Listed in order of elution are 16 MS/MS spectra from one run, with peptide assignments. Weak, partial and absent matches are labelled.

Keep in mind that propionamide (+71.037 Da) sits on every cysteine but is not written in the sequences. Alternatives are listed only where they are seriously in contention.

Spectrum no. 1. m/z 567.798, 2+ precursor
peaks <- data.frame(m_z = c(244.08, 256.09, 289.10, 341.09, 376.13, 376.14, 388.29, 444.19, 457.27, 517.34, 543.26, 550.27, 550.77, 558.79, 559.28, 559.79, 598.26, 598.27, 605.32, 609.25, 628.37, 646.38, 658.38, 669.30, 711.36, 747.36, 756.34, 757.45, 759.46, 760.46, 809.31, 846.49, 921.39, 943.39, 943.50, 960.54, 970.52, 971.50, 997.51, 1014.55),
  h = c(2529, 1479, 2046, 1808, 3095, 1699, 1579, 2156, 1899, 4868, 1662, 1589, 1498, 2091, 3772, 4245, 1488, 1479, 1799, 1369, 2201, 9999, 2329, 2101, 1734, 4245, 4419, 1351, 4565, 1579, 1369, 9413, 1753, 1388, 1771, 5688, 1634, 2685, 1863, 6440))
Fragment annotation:
* 388.29 = y3 +IKK
* 517.34 = y4 +E
* 646.38 = y5 +E
* 759.46 = y6 +I
* 846.49 = y7 +S
* 289.10 = b2 +NC
* 376.13 = b3 +S
* 628.37 = y5-H2O
* 558.79 = precursor-H2O(2+)
* 559.28 = precursor-NH3(2+)
* 559.79 = precursor-NH3(2+) isotope
First choice: NCSIEEIKK
Certainty: 0.99

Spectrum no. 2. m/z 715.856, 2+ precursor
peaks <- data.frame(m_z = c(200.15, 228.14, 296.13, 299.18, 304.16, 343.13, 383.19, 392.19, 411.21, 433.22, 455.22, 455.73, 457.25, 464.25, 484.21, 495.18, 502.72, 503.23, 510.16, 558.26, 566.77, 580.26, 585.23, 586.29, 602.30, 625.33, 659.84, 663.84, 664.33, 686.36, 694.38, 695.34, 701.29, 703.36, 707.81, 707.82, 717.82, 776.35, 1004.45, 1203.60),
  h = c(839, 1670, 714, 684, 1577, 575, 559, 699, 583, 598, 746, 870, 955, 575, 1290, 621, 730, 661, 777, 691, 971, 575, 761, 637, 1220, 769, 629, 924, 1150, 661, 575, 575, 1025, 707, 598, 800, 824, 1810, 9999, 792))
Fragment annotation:
* 304.16 = y2 +ER
* 776.35 = y7
* 1004.45 = y9 +PM
* 502.72 = y9(2+)
* 566.77 = y10(2+) +K
* 1203.60 = y11 +A
* 602.30 = y11(2+)
* 228.14 = b2 +NL
* 558.26 = y10-NH3(2+)
* 694.38 = b7-H2O
First choice: NLAKPMGAQTDER
Certainty: 0.90

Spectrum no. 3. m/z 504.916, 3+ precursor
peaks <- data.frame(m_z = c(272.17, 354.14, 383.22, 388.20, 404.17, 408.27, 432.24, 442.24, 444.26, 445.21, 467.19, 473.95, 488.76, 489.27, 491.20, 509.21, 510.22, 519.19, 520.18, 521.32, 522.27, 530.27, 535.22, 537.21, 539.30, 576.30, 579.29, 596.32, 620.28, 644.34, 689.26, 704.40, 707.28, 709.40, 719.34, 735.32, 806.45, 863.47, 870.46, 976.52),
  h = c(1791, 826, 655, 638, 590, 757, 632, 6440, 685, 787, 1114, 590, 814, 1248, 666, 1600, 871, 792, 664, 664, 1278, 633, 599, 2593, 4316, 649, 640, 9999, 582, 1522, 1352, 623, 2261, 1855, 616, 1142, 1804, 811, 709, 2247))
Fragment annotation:
* 596.32 = y6
* 709.40 = y7 +L
* 579.29 = y6-NH3
* 576.30 = y11-H2O(2+)
First choice: DLDACSQLSAGPHK
Certainty: 0.50

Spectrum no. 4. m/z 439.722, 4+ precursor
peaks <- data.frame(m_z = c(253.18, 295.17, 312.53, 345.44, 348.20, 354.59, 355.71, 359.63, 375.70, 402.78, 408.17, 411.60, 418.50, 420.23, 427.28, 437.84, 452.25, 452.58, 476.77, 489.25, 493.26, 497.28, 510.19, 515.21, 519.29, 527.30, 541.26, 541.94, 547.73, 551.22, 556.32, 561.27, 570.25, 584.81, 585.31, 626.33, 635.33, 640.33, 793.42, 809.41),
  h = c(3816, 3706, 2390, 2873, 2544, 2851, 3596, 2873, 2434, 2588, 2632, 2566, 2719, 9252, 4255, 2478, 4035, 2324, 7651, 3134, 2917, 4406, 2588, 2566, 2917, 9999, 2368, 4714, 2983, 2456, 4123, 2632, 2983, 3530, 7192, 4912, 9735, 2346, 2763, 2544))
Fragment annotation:
* 355.71 = y5(2+)
* 420.23 = y6(2+) +E
* 476.77 = y7(2+) +L
* 527.30 = y8(2+) +T
* 584.81 = y9(2+) +D
* 635.33 = y10(2+) +T
* 427.28 = y3-NH3
* 556.32 = y4-NH3
* 626.33 = y10-H2O(2+)
* 570.25 = b5-H2O
First choice: DQDKTDTLEHELRR
Certainty: 0.90

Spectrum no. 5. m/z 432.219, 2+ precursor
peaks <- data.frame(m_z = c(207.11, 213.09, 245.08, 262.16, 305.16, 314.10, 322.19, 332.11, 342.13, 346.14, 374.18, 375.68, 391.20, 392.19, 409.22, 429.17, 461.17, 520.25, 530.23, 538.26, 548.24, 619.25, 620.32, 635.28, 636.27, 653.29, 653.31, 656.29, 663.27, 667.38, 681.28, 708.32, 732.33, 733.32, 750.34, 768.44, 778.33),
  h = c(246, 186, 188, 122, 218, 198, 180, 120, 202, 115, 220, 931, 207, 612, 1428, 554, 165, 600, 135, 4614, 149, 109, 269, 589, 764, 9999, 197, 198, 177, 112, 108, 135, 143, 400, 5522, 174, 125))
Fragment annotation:
* 322.19 = y2 +FR
* 409.22 = y3 +S
* 538.26 = y4 +E
* 653.29 = y5 +D
* 750.34 = y6 +P
* 375.68 = y6(2+)
* 305.16 = y2-NH3
* 392.19 = y3-NH3
* 520.25 = y4-H2O
* 635.28 = y5-H2O
* 636.27 = y5-NH3
* 732.33 = y6-H2O
* 733.32 = y6-NH3
* 342.13 = PDE internal
First choice: LPDESFR
Certainty: 0.95

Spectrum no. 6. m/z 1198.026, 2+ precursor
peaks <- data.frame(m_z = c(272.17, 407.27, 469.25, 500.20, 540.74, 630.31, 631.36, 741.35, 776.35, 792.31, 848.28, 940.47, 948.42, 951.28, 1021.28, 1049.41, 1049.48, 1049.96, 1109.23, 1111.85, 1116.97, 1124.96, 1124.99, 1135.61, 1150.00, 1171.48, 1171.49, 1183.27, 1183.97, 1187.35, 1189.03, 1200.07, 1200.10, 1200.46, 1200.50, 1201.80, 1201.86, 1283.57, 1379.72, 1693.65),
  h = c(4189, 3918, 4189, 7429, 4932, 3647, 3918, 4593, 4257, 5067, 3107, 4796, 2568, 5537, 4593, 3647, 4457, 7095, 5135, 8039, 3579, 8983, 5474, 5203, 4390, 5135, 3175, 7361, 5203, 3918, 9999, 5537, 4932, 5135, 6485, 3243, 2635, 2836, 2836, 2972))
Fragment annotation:
* 407.27 = y3 +FLK
* 1135.61 = y9
* 948.42 = y16(2+)
* 1049.48 = y18(2+) +SD
* 500.20 = b5
* 1124.96 = b20(2+)
* 1189.03 = precursor-H2O(2+)
First choice: APESDTGDEDQDQERDTVFLK
Certainty: 0.90

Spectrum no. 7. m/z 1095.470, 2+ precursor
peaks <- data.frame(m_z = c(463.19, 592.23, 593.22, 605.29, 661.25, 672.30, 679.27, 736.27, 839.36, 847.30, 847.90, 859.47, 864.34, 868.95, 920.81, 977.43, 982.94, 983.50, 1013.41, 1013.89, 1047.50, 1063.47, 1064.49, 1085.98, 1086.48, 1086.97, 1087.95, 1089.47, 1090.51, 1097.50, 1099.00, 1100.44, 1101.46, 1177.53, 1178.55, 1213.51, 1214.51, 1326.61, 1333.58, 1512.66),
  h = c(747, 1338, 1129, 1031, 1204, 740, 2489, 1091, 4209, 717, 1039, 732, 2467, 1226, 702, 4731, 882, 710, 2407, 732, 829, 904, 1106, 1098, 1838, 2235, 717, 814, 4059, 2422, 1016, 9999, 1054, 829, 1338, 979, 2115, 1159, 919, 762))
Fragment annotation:
* 605.29 = y5
* 839.36 = y7 +SM(+15.99)
* 1013.41 = y8 +C
* 1100.44 = y9 +S
* 1213.51 = y10 +I
* 1326.61 = y11 +L
* 463.19 = b4
* 592.23 = b5 +E
* 679.27 = b6 +S
* 736.27 = b7 +G
* 864.34 = b8 +Q
* 977.43 = b9 +L
* 1090.51 = b10 +I
* 1177.53 = b11 +S
* 661.25 = b6-H2O
* 1333.58 = b12-H2O
* 1063.47 = precursor-CH4SO(2+)
* 1086.48 = precursor-H2O(2+)
* 1086.97 = precursor-NH3(2+)
First choice: M(+15.99)TVDESGQLISCSM(+15.99)DDTVR
Certainty: 0.99

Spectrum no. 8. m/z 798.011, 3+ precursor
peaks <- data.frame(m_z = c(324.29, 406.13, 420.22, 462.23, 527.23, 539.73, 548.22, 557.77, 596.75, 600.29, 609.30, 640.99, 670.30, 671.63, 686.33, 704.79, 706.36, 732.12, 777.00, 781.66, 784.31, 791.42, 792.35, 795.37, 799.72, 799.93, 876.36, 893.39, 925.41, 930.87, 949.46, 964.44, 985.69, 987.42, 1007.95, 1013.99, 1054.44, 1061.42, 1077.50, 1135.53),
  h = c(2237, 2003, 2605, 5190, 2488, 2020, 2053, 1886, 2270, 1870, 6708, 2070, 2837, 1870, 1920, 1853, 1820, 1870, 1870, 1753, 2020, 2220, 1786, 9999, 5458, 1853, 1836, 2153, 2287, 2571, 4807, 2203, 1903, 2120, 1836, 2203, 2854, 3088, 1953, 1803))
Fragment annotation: -
First choice: none found

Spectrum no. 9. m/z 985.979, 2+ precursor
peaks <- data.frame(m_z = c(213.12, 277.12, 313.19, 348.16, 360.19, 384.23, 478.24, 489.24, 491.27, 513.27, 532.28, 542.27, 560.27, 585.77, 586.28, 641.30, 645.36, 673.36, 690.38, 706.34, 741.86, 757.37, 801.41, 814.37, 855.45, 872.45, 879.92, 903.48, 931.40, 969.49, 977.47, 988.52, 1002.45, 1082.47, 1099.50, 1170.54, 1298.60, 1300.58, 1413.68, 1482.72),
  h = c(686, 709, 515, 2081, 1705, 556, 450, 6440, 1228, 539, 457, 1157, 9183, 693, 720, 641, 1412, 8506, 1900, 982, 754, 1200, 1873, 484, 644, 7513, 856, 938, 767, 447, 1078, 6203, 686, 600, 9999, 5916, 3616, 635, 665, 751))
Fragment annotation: -
First choice: no confident match

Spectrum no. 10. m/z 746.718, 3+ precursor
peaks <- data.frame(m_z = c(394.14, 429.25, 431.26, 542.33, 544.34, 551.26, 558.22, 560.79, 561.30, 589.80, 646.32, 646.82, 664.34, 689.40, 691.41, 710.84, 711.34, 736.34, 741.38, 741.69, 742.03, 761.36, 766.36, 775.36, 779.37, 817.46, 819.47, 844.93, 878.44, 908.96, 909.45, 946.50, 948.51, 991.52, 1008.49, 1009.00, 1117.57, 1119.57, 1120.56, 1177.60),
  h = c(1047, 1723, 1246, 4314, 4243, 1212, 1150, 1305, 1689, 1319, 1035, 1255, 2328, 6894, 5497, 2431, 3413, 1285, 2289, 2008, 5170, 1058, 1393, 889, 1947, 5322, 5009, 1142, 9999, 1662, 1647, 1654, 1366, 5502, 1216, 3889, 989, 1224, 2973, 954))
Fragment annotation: -
First choice: not identified

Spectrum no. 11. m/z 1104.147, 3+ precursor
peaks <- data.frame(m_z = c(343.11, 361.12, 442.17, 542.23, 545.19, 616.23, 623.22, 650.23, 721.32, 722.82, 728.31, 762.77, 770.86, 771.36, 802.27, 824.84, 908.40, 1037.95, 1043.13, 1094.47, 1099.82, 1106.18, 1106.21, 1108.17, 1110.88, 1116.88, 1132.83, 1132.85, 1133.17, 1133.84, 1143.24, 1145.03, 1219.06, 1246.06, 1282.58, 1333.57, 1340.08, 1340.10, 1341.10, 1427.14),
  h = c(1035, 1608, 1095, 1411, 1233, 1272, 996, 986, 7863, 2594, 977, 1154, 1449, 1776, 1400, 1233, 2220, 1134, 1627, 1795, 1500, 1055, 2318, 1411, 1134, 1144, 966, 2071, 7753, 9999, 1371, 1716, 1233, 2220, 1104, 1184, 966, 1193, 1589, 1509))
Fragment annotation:
* 542.23 = y4
* 721.32 = y12(2+)
* 770.86 = y13(2+) +V
* 908.40 = y15(2+) +TC
* 1037.95 = y18(2+) +SGD
* 1094.47 = y19(2+) +L
* 1246.06 = y22(2+) +GFV
* 361.12 = b3 +EGC
* 343.11 = b3-H2O
* 442.17 = b4-H2O
* 802.27 = b7-H2O
* 771.36 = y13(2+) isotope
First choice: EGCVCDAGFVLSGDTCVPVGQCGCLHDDR
Certainty: 0.90

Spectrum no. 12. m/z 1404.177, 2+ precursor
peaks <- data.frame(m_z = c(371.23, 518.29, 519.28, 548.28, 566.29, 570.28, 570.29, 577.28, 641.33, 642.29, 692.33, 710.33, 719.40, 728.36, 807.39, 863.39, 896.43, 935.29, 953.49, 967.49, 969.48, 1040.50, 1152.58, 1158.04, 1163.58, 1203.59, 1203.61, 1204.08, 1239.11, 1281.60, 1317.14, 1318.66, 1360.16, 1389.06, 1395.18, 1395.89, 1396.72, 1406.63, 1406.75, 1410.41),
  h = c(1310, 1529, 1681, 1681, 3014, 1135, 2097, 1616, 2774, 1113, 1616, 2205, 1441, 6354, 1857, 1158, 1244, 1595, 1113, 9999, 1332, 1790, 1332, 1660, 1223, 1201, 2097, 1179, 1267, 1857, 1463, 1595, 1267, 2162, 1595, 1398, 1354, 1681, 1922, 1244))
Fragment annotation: -
First choice: no peptide assigned

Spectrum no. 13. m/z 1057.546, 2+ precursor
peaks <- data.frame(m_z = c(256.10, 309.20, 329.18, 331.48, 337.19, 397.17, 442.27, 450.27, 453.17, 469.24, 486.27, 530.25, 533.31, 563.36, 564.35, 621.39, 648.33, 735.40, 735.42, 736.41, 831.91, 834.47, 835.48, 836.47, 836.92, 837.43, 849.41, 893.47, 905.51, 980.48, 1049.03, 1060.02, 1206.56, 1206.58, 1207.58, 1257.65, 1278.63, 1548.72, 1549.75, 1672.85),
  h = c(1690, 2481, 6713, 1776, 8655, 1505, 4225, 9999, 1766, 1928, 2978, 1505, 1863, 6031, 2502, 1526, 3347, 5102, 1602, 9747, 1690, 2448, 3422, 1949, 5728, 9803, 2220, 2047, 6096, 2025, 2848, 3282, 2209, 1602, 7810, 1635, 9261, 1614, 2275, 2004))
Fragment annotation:
* 849.41 = y7
* 1672.85 = y14
* 836.92 = y14(2+)
* 893.47 = y15(2+) +L
* 329.18 = b4
* 442.27 = b5 +L
* 837.43 = y14(2+) isotope
First choice: ASAVLPPTCIQLLDSSNWK
Certainty: 0.60

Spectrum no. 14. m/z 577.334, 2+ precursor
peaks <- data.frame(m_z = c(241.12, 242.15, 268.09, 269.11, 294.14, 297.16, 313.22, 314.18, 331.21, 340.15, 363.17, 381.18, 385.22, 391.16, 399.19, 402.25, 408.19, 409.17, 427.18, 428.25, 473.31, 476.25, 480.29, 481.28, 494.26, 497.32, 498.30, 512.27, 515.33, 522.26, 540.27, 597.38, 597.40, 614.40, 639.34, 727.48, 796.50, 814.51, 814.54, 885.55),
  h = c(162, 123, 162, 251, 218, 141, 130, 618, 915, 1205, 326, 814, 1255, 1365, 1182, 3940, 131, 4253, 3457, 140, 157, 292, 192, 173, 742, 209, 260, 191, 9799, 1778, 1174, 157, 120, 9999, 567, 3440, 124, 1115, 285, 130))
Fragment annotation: -
First choice: no reliable match

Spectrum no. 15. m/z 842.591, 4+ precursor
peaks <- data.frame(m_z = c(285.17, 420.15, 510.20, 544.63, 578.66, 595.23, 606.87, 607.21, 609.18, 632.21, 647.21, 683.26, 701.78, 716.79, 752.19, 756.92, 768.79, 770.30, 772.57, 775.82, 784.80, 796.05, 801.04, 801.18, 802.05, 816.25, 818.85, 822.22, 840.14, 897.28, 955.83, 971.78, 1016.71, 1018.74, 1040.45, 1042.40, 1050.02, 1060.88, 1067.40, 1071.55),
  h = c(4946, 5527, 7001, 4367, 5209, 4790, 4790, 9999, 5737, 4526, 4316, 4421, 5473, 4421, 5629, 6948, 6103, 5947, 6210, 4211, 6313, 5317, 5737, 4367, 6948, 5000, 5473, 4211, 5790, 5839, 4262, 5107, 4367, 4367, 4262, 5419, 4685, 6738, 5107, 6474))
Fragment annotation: -
First choice: unidentified

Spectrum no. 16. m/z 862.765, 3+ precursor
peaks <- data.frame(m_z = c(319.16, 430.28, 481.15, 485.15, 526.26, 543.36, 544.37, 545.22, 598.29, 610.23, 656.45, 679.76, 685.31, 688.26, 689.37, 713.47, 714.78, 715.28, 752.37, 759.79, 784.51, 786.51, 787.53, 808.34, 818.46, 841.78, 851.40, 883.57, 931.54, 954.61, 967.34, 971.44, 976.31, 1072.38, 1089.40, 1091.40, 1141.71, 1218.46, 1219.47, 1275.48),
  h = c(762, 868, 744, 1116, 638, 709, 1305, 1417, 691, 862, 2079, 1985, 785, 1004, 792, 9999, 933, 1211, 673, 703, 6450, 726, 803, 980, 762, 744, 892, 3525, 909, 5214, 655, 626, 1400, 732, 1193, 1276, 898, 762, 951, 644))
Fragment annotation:
* 430.28 = y4
* 543.36 = y5 +L
* 656.45 = y6 +I
* 713.47 = y7 +G
* 784.51 = y8 +A
* 883.57 = y9 +V
* 954.61 = y10 +A
* 485.15 = b3 +YCM(+15.99)
* 976.31 = b7
* 1089.40 = b8 +I
* 1072.38 = b8-NH3
First choice: YCM(+15.99)FNDDIQGTASVAVAGILAALR
Certainty: 0.90

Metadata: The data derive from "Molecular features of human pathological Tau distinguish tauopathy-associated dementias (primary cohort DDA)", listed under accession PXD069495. Source species: Homo sapiens. The digesting enzyme was trypsin. The instrument used was timsTOF Pro.